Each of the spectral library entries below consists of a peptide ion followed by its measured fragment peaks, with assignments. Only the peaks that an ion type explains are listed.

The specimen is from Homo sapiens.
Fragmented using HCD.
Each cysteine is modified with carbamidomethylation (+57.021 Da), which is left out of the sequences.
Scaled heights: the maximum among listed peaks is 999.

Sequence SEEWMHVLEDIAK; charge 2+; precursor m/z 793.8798
110.071	103	imm. H
129.102	210	y1-18
130.086	222	y1-17
147.112	158	y1
159.092	130	imm. W
189.087	195	a2
200.140	115	y2-18
201.125	83	y2-17
217.081	512	b2
218.149	508	y2
316.129	110	int. EW
331.232	395	y3
346.125	539	b3
446.261	144	y4
462.765	336	y8^2+
532.203	116	b4
575.304	156	y5
621.317	169	y10^2+
676.832	160	y11-18^2+
685.850	125	y11^2+
688.387	398	y6
787.454	556	y7
800.299	174	b6
899.372	459	b7
924.510	999	y8
1055.546	423	y9
1256.528	771	b10
Conf.: secure, 99%

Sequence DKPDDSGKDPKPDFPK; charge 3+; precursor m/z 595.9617
120.081	13	imm. F
129.102	999	y1-18
130.086	25	y1-17
147.113	53	y1
185.092	32	int. PD-28
186.124	13	int. GK
213.087	102	int. PD
226.119	477	b2-18
226.154	244	y2-18
227.102	37	b2-17
244.129	108	b2
244.166	296	y2
328.114	109	int. PDD
341.181	37	b3
360.154	54	int. PDF
366.207	27	y6^2+
388.185	61	int. DSGK
391.234	249	y3
414.734	392	y7^2+
415.146	40	int. PDDS
438.234	37	int. DPKP
456.208	14	b4
488.253	14	y4-18
514.918	35	y14^3+
557.618	39	y15^3+
571.235	30	b5
585.302	73	y5-18
600.265	92	int. PDDSGK
603.313	592	y5
608.321	68	y11^2+
665.833	53	y12^2+
697.278	213	b7-18
715.288	364	b7
723.346	53	y13^2+
731.408	36	y6
762.867	56	y14-18^2+
771.875	599	y14^2+
810.451	13	y7-18
828.461	366	y7
843.387	68	b8
943.493	49	y8
958.412	125	b9
1215.642	13	y11
Conf.: secure, 99%